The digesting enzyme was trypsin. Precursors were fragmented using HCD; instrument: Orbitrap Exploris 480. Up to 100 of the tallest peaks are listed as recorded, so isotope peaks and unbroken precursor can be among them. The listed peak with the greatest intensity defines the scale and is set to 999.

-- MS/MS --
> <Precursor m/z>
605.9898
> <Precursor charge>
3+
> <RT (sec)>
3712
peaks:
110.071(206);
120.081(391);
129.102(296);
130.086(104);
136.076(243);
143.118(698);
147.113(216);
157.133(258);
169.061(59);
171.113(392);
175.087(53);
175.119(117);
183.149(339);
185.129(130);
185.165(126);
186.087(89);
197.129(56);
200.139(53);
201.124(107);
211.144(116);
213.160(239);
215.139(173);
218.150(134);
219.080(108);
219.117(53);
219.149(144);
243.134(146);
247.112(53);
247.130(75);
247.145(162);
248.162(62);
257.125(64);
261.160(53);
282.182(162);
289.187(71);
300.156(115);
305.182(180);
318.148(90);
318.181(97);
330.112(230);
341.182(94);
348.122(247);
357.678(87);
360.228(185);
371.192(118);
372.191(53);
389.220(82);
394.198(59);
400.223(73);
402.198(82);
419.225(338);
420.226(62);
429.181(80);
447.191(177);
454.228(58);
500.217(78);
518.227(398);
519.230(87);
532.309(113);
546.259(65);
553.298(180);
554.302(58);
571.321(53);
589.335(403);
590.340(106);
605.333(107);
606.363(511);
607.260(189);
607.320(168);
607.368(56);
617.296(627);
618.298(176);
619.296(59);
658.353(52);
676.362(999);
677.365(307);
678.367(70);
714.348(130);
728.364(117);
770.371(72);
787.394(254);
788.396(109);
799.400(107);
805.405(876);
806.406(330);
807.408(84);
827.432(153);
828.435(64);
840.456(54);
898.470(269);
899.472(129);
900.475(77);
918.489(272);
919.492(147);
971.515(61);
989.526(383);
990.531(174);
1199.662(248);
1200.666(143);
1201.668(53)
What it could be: {"AVEAM[Oxidation]VPIAIESGINSAK": "99%"}
Formula: C78H134N20O27S; Explained intensity: 75%; Cleavages seen: 16 of 17; Precursor neutral mass: 1814.948 Da; Residues whose order the peaks leave open: A1-V2
What each peak is: 129.102 y1-H2O | 130.086 y1-NH3 | 143.118 a2 | 147.113 y1 | 157.133 internal IA-CO | 171.113 b2 | 183.149 internal PI-CO | 185.129 internal IA | 197.129 internal VP | 200.139 y2-H2O | 201.124 y2-NH3 | 211.144 internal PI | 215.139 internal IE-CO | 218.150 y2 | 219.080 internal AM[Oxidation] | 219.117 internal M[Oxidation]V-CO | 243.134 internal IE | 247.112 internal M[Oxidation]V | 282.182 internal PIA | 300.156 b3 | 305.182 y3 | 318.148 internal AM[Oxidation]V | 330.112 internal EAM[Oxidation]-H2O | 348.122 internal EAM[Oxidation] | 371.192 b4 | 394.198 y8-H2O++ | 402.198 y4-NH3 | 419.225 y4 | 420.226 y4 iso1 | 447.191 internal VEAM[Oxidation] | 454.228 b5-CH4SO | 500.217 b5-H2O | 518.227 b5 | 519.230 b5 iso1 | 532.309 y5 | 553.298 b6-CH4SO | 554.302 b6-CH4SO iso1 | 571.321 y6-H2O | 589.335 y6 | 590.340 y6 iso1 | 617.296 b6 | 618.298 b6 iso1 | 658.353 y7-H2O | 676.362 y7 | 677.365 y7 iso1 | 678.367 y7 iso2 | 714.348 b7 | 787.394 y8-H2O | 788.396 y8-H2O iso1 | 805.405 y8 | 806.406 y8 iso1 | 807.408 y8 iso2 | 827.432 b8 | 828.435 b8 iso1 | 898.470 b9 | 899.472 b9 iso1 | 900.475 b9 iso2 | 918.489 y9 | 919.492 y9 iso1 | 971.515 y10-H2O | 989.526 y10 | 990.531 y10 iso1 | 1199.662 y12 | 1200.666 y12 iso1 | 1201.668 y12 iso2